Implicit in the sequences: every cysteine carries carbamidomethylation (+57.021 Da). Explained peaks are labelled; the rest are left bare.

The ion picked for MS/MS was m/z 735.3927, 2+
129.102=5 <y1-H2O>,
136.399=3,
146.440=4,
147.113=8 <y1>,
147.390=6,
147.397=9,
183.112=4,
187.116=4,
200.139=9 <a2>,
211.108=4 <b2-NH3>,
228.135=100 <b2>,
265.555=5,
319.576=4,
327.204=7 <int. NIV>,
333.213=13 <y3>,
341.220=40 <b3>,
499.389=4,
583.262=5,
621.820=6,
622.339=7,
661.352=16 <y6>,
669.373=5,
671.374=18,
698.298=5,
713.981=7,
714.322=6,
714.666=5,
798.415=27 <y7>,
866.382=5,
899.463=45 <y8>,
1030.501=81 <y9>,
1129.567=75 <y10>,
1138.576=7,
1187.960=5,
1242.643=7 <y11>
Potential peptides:
  INIVMTHNVDSVK | firm
PTMs: none
Molecular formula: C63H108N18O20S
Precursor mass error: +0.0 ppm
Matched intensity: 78%
Bonds covered: 8 of 12
Precursor neutral mass: 1468.771 Da
Residues the ladder does not order: I1-N2, N8-D10, S11-V12

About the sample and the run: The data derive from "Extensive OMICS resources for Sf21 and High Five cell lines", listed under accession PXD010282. The study covers Spodoptera frugiperda and Trichoplusia ni. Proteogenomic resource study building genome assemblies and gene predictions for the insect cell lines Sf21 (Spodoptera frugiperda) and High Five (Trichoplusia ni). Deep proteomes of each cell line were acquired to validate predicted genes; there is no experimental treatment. Conditions of this sample: strain: High Five; material: cells; extract: tryptic peptides, high pH reversed-phase prefractionated; method: MaxQuant Andromeda peak list, HCD FTMS. The enzyme used for digestion was trypsin. Fragment m/z values are singly charged equivalents where a charge could be assigned, and as recorded otherwise.